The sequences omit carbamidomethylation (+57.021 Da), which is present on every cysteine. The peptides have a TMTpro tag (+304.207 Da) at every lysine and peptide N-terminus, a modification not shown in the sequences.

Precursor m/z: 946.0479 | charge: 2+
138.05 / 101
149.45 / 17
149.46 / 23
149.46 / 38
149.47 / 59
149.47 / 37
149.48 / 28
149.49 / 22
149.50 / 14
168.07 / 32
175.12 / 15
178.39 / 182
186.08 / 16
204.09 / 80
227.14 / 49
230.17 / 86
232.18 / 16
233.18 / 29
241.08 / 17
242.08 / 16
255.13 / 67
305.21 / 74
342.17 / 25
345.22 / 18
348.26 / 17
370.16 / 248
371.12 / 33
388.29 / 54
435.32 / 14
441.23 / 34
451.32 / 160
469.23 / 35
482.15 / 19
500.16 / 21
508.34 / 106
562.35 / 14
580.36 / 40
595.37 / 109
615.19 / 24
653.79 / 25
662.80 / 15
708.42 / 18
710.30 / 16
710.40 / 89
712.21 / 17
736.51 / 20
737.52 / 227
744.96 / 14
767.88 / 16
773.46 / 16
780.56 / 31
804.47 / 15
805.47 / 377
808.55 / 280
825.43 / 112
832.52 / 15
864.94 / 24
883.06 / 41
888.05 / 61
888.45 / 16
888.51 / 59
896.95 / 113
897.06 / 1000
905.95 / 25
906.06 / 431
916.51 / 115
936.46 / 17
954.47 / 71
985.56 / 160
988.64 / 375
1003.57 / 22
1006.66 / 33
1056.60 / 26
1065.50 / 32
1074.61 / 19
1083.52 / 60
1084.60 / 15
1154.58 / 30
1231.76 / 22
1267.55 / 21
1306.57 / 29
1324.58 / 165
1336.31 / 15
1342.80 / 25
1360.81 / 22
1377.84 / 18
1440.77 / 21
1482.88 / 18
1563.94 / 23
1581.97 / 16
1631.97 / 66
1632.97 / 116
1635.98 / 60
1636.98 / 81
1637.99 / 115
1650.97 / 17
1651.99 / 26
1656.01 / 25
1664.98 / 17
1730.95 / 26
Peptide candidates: {"KAPT(ph)PQEK": "confident, 99%"}
PTMs: phosphorylation on T4
Chemical formula: C63[13C]21H143N14[15N]6O25P
Calculated monoisotopic mass: 1890.0798 Da
Backbone bonds with an ion: 6 of 7
From protein: General transcription factor IIF subunit 1 (Gtf2f1, Q3THK3)
Residues: 328-335
Species: Mus musculus
Precursor neutral mass: 1890.081 Da
Order taken from the database: P3-T4
Peak identities: 897.06 (parent-H3PO4 2+); 805.47 (y4); 988.64 (b4-H3PO4); 808.55 (b2); 737.52 (b1); 451.32 (y1); 985.56 (y6-H3PO4); 305.21 (tag ion); 888.51 (y5-H3PO4); 580.36 (y2); 780.56 (a2); 1154.58 (y7); 1056.60 (y7-H3PO4); 1342.80 (b7-H3PO4); 1440.77 (b7); 708.42 (y3); 562.35 (y2-H2O)

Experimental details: Taxonomy: Mus musculus. Recorded for this sample: strain: Collaborative Cross strains (mixed in multiplex); material: kidney; treatment: fasted 6 hours; extract: Fe-NTA phosphopeptide enrichment; multiplexed samples: male and female mice of 58 Collaborative Cross strains plus pooled reference. The proteins had been digested by trypsin. Fragmented using HCD.